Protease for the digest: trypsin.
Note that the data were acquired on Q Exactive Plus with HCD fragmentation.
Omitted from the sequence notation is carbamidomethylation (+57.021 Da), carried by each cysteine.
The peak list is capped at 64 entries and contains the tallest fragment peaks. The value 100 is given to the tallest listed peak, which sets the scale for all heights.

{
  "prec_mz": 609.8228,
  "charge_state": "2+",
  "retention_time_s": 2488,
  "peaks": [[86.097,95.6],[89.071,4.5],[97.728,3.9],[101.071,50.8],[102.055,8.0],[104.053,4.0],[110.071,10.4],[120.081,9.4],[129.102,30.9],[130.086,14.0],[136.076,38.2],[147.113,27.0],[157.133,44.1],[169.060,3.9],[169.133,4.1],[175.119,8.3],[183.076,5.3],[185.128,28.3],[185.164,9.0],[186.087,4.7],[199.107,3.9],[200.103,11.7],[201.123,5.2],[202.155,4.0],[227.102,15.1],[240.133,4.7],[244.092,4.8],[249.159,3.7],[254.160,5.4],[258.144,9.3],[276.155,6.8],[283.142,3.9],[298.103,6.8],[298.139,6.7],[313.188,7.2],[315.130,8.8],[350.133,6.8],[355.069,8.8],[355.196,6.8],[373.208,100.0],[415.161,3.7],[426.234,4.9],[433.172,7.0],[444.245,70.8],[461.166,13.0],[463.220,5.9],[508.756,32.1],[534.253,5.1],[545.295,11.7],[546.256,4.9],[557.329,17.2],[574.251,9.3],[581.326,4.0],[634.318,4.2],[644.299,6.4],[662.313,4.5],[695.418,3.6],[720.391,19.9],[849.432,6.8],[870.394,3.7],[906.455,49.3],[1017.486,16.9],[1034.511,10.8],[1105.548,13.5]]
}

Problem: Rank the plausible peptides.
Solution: LAQGEYIAPEK (confidence 0.99)

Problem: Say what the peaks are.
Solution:
  373.208 y3
  86.097 imm L/I
  444.245 y4
  101.071 imm Q
  906.455 y8
  157.133 a2
  136.076 imm Y
  508.756 y9-H2O++
  129.102 y1-H2O
  185.128 b2
  147.113 y1
  720.391 y6
  557.329 y5
  1017.486 y9-NH3
  227.102 internal-PE
  130.086 y1-NH3
  1105.548 y10
  200.103 internal-AQ
  1034.511 y9
  258.144 y2-H2O
  315.130 internal-QGE
  102.055 imm E
  313.188 b3
  355.196 y3-H2O
  350.133 internal-GEY
  276.155 y2
  849.432 y7
  298.139 internal-APE
  644.299 b6-H2O
  463.220 internal-GEYI
  426.234 y4-H2O
  186.087 internal-QG
  662.313 b6
  634.318 a6
  199.107 internal-PE-CO

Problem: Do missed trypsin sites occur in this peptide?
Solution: It has none.